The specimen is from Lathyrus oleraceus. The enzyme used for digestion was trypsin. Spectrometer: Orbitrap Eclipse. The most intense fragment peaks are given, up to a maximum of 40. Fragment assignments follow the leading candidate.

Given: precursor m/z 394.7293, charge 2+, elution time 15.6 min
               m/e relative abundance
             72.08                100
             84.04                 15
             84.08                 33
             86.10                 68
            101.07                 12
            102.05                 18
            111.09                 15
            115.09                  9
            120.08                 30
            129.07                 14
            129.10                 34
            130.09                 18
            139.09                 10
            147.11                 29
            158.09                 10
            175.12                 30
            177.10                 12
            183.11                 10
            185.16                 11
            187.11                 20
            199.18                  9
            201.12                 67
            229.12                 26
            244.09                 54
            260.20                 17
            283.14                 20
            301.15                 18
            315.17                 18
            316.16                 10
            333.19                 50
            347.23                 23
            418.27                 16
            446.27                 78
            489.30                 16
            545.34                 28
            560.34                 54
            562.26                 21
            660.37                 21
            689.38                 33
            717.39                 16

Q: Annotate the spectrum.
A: 147.11 = y(1); 260.20 = y(2); 347.23 = y(3); 418.27 = y(4); 489.30 = y(5); 560.34 = y(6); 689.38 = y(7); 229.12 = b(2); 129.10 = y(1)-H2O; 130.09 = y(1)-NH3; 201.12 = a(2); 301.15 = internal AAAS; 72.08 = imm V; 84.04 = imm E-H2O; 84.08 = imm K-NH3; 86.10 = imm L/I; 102.05 = imm E

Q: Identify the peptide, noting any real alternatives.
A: VEAAASIK
Match confidence: 99%

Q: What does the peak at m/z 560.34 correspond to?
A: What appears at m/z 560.34 is y(6), namely the last 6 residues (AAASIK), charge 1+.

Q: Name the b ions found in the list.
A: b2.

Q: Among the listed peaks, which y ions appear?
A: y1, y2, y3, y4, y5, y6 and y7.